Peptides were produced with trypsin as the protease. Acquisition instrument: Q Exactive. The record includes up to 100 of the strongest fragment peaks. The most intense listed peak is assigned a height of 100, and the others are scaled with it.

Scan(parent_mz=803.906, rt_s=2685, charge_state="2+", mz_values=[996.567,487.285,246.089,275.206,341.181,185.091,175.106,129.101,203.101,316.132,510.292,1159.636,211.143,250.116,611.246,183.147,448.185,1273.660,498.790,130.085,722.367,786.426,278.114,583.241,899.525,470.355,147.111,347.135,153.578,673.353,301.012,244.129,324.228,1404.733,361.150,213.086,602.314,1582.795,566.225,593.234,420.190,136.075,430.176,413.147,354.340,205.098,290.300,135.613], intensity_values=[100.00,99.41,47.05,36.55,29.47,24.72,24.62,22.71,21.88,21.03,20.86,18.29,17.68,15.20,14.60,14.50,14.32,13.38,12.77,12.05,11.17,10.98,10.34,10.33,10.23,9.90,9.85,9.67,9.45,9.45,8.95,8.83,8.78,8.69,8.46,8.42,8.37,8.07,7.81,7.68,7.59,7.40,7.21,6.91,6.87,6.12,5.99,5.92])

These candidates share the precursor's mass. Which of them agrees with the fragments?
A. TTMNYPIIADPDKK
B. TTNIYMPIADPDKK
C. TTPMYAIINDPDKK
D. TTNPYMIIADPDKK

The answer is TTMNYPIIADPDKK, option A.

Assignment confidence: 0.99
Explained peaks:
129.101,y1-H2O
130.085,y1-NH3
136.075,imm Y
147.111,y1
175.106,a2
183.147,PI-CO internal
185.091,b2-H2O
203.101,b2
211.143,PI internal
213.086,DP internal
244.129,DK internal
246.089,MN internal
250.116,NY-CO internal
275.206,y2
278.114,NY internal
316.132,b3-H2O
324.228,PII internal
341.181,PDK internal
347.135,TMN internal
420.190,a4
430.176,b4-H2O
448.185,b4
487.285,y4
498.790,y9++
510.292,PIIAD internal
593.234,b5-H2O
602.314,y5
611.246,b5
673.353,y6
786.426,y7
899.525,y8
996.567,y9
1159.636,y10
1273.660,y11
1404.733,y12